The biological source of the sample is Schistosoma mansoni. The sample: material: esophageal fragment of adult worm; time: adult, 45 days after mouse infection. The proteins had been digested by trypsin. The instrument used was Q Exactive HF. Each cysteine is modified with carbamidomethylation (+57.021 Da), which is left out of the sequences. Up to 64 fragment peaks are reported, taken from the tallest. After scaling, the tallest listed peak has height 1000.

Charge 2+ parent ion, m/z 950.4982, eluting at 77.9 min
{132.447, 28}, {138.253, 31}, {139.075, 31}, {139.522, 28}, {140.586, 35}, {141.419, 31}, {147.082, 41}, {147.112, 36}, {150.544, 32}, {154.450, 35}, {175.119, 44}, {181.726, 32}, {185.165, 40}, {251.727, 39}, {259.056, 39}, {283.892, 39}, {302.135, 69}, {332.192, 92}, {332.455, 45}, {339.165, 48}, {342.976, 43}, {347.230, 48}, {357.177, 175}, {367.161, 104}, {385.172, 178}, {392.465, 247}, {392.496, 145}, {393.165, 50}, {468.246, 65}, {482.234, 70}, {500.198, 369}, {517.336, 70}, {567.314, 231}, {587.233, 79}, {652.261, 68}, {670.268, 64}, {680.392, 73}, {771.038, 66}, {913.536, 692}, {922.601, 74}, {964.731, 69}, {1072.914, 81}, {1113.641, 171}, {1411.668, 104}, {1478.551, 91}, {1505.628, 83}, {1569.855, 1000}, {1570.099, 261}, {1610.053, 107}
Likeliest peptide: [Gln->pyro-Glu]-QSSVDSTVSIPLADAVISK, probability 90%
Modifications: cyclisation to pyroglutamate on the N-terminus
Error: -1.0 ppm
Intensity explained: 41%
Bond coverage: 8 of 18
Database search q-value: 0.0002
Neutral mass: 1898.982 Da
Order taken from the database: Q1-V4, T7-V8, S9-I10, P11-D14, A15-V16, I17-S18
Marked peaks: 147.112 -> y1, 302.135 -> int SVD, 347.230 -> y3, 357.177 -> a4, 367.161 -> b4-H2O, 385.172 -> b4, 468.246 -> int PLADA, 500.198 -> b5, 517.336 -> y5, 567.314 -> int PLADAV, 587.233 -> b6, 670.268 -> b7-H2O, 913.536 -> y9, 1113.641 -> y11